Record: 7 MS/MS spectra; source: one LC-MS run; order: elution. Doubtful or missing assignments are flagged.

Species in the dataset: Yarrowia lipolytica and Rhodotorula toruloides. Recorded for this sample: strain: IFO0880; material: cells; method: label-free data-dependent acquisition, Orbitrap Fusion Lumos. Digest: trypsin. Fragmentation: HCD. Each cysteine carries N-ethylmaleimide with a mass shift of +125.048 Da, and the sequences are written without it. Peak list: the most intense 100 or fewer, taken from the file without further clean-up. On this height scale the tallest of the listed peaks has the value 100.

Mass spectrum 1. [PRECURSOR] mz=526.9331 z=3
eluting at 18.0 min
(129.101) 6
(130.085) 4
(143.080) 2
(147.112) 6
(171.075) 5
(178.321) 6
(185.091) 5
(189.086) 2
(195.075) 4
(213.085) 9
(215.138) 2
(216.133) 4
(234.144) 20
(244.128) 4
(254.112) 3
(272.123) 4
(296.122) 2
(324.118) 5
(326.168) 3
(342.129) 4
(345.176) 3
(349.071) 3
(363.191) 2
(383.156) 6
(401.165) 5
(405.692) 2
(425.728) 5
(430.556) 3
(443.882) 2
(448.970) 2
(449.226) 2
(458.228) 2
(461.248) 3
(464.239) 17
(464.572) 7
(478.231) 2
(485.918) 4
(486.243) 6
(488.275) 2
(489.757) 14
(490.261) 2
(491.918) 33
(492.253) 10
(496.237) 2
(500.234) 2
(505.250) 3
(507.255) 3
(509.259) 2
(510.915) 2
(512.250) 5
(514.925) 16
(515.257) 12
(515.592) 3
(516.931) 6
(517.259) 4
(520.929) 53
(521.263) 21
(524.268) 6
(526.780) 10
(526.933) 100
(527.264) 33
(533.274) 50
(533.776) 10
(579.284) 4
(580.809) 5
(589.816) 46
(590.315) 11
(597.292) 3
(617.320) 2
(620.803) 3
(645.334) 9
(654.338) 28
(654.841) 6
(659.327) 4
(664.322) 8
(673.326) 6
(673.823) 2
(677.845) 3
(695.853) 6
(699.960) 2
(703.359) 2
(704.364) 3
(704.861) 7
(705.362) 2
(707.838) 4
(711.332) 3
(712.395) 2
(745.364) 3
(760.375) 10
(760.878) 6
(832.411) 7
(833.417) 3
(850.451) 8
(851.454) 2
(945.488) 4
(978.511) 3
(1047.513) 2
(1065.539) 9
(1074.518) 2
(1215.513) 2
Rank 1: STT(-h2o)EISGAPRPHESK
ID confidence: toss-up, 55%
Runners-up: ST(-h2o)TEISGAPRPHESK (long shot, 20%); S(-h2o)TTEISGAPRPHESK (long shot, 15%)
Labelled peaks, assuming the first: y1 147.112 | y2 234.144 | y5 597.292 | y7 850.451 | y7++ 425.728 | y8++ 461.248 | y9 978.511 | y9++ 489.757 | y10 1065.539 | y10++ 533.274 | y11++ 589.816 | y12++ 654.338 | y13++ 695.853 | y13+++ 464.239 | b2 189.086 | b3 272.123 | b4 401.165 | b13++ 673.326 | y1-H2O 129.101 | y1-NH3 130.085 | y2-H2O 216.133 | y3-H2O 345.176 | y5-H2O 579.284 | y10-H2O++ 524.268 | y11-H2O++ 580.809 | y12-H2O++ 645.334 | b2-H2O 171.075 | b3-H2O 254.112 | b4-H2O 383.156 | b5-H2O 496.237 | b8-H2O 711.332 | b13-H2O++ 664.322 | b14-H2O++ 707.838 | a3 244.128 | precursor-H2O+++ 520.929 | precursor+++ 526.933 | int. TT(-h2o) 185.091 | int. T(-h2o)E-H2O 195.075 | int. T(-h2o)E 213.085 | int. T(-h2o)EI 326.168 | int. PRPH 488.275 | y13+++ 13C 464.572 | y9++ 13C 490.261 | precursor-H2O+++ 13C 521.263 | precursor+++ 13C 527.264 | y10++ 13C 533.776 | y11++ 13C 590.315 | y12++ 13C 654.841 | b13++ 13C 673.823 | y7 13C 851.454

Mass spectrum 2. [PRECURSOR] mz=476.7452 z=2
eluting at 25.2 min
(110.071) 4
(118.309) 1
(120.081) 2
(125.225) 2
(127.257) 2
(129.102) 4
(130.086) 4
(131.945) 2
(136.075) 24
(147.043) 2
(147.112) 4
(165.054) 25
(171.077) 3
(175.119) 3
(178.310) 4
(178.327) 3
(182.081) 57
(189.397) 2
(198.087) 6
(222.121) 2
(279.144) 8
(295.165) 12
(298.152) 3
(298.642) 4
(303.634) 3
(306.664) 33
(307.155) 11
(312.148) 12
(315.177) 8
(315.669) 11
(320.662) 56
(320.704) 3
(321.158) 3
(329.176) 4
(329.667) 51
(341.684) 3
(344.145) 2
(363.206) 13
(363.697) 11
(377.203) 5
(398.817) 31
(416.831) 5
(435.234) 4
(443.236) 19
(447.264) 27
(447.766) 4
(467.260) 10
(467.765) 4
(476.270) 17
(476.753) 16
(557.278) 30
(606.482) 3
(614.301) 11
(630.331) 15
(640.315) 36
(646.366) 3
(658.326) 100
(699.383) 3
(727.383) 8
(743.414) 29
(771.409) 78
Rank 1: RSAQNTLY
ID confidence: very likely, 95%
Intensity explained: 62%
Bond coverage: 5 of 7
Specificity: one end was not made by the enzyme
Order taken from the database: R1-A3
Labelled peaks: y1 182.081 | y2 295.165 | b3 315.177 | b4 443.236 | b4++ 222.121 | b5 557.278 | b5++ 279.144 | b6 658.326 | b6++ 329.667 | b7 771.409 | b3-NH3 298.152 | b6-H2O 640.315 | b6-H2O++ 320.662 | b7-H2O++ 377.203 | a6 630.331 | a7 743.414 | Y immonium 136.075

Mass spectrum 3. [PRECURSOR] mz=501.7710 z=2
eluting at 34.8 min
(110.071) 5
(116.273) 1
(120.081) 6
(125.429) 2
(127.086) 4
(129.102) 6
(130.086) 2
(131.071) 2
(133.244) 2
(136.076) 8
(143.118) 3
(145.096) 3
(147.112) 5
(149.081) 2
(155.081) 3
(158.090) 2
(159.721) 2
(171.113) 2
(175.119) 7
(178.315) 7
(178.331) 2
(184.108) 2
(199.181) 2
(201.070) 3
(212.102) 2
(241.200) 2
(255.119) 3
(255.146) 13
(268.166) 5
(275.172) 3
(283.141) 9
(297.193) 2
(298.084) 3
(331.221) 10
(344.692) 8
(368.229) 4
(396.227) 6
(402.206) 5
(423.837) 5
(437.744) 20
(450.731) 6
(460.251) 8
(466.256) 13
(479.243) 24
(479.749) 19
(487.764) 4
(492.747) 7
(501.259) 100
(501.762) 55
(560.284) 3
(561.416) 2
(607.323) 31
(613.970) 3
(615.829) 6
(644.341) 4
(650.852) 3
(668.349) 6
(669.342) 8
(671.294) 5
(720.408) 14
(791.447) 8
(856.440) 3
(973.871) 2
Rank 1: AGT(-h2o)AIFGQQK
ID confidence: very likely, 90%
Intensity explained: 31%
Bond coverage: 8 of 9
Order taken from the database: G7-Q8
Labelled peaks: y1 147.112 | y2 275.172 | y4 460.251 | y5 607.323 | y6 720.408 | y7 791.447 | y8++ 437.744 | y9++ 466.256 | b3 212.102 | b4 283.141 | b5 396.227 | b9 856.440 | y1-H2O 129.102 | y1-NH3 130.086 | a3 184.108 | a4 255.146 | a5 368.229 | int. T(-h2o)AI 268.166 | F immonium 120.081

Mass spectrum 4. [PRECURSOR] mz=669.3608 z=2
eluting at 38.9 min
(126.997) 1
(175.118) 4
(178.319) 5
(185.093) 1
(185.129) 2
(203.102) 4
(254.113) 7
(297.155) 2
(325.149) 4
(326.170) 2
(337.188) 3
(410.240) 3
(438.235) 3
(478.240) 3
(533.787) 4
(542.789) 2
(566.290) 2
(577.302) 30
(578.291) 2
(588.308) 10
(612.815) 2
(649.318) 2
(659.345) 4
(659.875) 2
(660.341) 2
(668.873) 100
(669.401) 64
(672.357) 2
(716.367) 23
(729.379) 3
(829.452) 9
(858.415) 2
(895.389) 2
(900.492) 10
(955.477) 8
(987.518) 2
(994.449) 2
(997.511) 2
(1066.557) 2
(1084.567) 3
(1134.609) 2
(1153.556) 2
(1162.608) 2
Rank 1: LAS(-h2o)PSAIGAPSSAAR
ID confidence: very likely, 90%
Intensity explained: 36%
Bond coverage: 10 of 14
Order taken from the database: P10-A14
Labelled peaks: y1 175.118 | y6 588.308 | y7 659.345 | y8 716.367 | y9 829.452 | y10 900.492 | y11 987.518 | y12 1084.567 | y12++ 542.789 | y13++ 577.302 | y14++ 612.815 | b2 185.129 | b5 438.235 | y12-H2O 1066.557 | y12-H2O++ 533.787 | a5 410.240 | int. PS 185.093 | int. S(-h2o)PS 254.113 | int. AS(-h2o)PS 325.149

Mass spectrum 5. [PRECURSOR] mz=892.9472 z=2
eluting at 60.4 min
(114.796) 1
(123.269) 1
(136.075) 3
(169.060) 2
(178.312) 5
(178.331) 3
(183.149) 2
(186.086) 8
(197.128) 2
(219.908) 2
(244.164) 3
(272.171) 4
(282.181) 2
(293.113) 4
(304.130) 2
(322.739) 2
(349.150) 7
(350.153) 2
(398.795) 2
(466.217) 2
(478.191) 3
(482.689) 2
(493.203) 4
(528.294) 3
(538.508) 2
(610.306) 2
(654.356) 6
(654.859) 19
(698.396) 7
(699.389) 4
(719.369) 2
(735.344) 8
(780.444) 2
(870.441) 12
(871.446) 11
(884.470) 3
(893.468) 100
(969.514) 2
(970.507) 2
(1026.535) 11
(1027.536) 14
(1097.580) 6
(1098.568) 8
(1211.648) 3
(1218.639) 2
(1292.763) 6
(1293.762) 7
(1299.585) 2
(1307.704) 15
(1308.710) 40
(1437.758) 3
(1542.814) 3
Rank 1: ANYEPLAGVGN(deam)GLGAQPR
ID confidence: near certain, 98%
Intensity explained: 32%
Bond coverage: 10 of 17
Order taken from the database: A1-N2, P5-L6, G10-N11, G12-L13, G14-Q16, P17-R18
Labelled peaks: y2 272.171 | y5 528.294 | y7 698.396 | y9 870.441 | y10 969.514 | y11 1026.535 | y12 1097.580 | y14 1307.704 | y14++ 654.356 | b2 186.086 | b3 349.150 | b4 478.191 | b2-NH3 169.060 | int. PLA 282.181 | Y immonium 136.075 | b3 13C 350.153 | y9 13C 871.446 | y11 13C 1027.536

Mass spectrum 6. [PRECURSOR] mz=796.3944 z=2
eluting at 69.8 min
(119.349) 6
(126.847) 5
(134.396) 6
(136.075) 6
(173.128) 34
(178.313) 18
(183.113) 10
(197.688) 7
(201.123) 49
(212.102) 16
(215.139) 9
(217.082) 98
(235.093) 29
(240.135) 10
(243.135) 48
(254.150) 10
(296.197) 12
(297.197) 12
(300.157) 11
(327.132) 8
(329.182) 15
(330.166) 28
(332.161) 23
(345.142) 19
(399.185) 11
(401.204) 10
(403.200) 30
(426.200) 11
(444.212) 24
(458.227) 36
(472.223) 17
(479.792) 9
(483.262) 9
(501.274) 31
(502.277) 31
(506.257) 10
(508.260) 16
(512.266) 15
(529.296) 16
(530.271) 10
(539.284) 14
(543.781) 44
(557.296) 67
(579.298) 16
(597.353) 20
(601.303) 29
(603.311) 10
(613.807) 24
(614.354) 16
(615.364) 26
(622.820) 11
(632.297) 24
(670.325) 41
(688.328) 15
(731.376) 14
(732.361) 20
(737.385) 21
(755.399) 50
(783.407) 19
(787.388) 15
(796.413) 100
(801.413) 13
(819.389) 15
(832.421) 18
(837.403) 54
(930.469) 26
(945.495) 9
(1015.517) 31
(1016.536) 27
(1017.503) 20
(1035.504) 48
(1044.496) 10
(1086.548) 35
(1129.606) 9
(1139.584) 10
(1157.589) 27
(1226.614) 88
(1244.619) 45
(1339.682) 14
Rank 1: VTGADLPTPYAASLES
ID confidence: toss-up, 50%
Runners-up: VTGADIPTPYAASLES (toss-up, 50%)
Labelled peaks, assuming the first: y2 235.093 | y8 837.403 | y10 1035.504 | b2 201.123 | b4 329.182 | b5 444.212 | b6 557.296 | b8 755.399 | b10 1015.517 | b11 1086.548 | b12 1157.589 | b13 1244.619 | y2-H2O 217.082 | y3-H2O 330.166 | y8-H2O 819.389 | y10-H2O 1017.503 | b2-H2O 183.113 | b3-H2O 240.135 | b5-H2O 426.200 | b6-H2O 539.284 | b8-H2O 737.385 | b12-H2O 1139.584 | b13-H2O 1226.614 | b14-H2O 1339.682 | a2 173.128 | precursor-H2O++ 787.388 | int. LE-CO 215.139 | int. LE 243.135 | int. ADL 300.157 | int. PYA 332.161 | int. TGAD 345.142 | int. ASLE 401.204 | int. PYAA 403.200 | int. PTPYAA 601.303 | Y immonium 136.075

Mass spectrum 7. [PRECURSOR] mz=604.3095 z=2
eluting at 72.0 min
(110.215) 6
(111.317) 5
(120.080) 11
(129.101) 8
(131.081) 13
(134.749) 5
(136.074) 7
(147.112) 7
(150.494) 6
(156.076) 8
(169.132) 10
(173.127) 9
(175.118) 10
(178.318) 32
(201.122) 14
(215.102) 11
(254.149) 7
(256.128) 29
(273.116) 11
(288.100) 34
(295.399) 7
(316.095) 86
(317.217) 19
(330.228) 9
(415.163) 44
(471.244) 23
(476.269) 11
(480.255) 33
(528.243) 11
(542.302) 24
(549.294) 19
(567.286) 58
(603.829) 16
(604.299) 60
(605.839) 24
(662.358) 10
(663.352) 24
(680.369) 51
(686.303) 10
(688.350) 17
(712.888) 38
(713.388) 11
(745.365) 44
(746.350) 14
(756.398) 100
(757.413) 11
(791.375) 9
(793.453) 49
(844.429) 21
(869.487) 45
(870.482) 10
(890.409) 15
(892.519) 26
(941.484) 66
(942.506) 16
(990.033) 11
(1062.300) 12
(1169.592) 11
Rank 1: SCVLLSPNLH
ID confidence: near certain, 99%
Intensity explained: 31%
Bond coverage: 6 of 9
Specificity: one end was not made by the enzyme
Order taken from the database: S1-C2, P7-L9
Labelled peaks: y1 156.076 | y4 480.255 | y5 567.286 | y6 680.369 | y7 793.453 | y8 892.519 | b2 316.095 | b3 415.163 | b4 528.243 | y6-H2O 662.358 | a2 288.100